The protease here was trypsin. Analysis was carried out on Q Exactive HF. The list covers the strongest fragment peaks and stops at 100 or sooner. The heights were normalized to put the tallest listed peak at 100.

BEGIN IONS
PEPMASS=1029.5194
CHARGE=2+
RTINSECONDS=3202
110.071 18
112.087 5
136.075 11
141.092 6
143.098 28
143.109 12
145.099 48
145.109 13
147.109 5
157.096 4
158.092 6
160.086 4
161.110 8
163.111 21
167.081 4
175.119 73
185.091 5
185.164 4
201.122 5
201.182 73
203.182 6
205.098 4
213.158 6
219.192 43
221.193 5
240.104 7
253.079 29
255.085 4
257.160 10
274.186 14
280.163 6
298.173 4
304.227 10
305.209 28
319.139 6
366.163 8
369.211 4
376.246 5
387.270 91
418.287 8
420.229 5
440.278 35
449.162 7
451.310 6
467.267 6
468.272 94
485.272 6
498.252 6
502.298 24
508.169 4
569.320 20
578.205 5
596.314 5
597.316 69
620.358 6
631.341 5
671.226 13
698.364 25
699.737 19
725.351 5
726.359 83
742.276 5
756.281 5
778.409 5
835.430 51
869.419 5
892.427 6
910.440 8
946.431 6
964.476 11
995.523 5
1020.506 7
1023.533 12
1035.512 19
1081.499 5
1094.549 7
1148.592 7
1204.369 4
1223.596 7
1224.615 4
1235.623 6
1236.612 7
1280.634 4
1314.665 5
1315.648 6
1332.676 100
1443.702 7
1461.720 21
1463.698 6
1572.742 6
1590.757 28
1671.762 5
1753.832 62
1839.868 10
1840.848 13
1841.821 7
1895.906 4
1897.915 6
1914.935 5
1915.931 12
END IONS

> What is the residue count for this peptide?
15 residues in total.

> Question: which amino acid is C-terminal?
Arginine (R).

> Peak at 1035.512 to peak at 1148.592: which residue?
Difference 113.080, in line with leucine or isoleucine (L/I) (residue mass 113.084).

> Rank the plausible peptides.
1. [+304.2054]-YEEPSLAEGFEDIVR (confidence 0.99)

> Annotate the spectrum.
y12	1332.68
b1	468.27
y3	387.27
b3	726.36
y1	175.12
b2	597.32
y7	835.43
a1	440.28
y14	1590.76
a3	698.36
y4	502.30
y13	1461.72
a2	569.32
y9	1035.51
y2	274.19
b6	1023.53
imm. Y	136.08
y8	964.48
y2-NH3	257.16
b5	910.44
y13-H2O	1443.70
y10	1148.59
precursor-H2O++	1020.51
b8	1223.60
y11	1235.62
y12-NH3	1315.65
y14-H2O	1572.74
internal-PSLAE	498.25
y4-NH3	485.27
y1-NH3	158.09
internal-PSL-H2O	280.16
b5-H2O	892.43
internal-IV	213.16
internal-PS	185.09
y5	631.34
imm. R-NH3	112.09
y12-H2O	1314.67
b12	1671.76
internal-SL	201.12
y6	778.41
internal-PS-CO	157.10
internal-PSLA	369.21
internal-PSL	298.17
internal-GF	205.10
internal-IV-CO	185.16
b9	1280.63
internal-PS-H2O	167.08

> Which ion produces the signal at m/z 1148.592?
The annotation at m/z 1148.592 is y10, which stands for the last 10 residues (LAEGFEDIVR), charge 1+.

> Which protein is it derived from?
Bifunctional polynucleotide phosphatase/kinase (C7M84_015029, A0A3R7LYR5), residues 496 to 510.

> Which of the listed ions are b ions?
b1, b2, b3, b5, b6, b8, b9 and b12.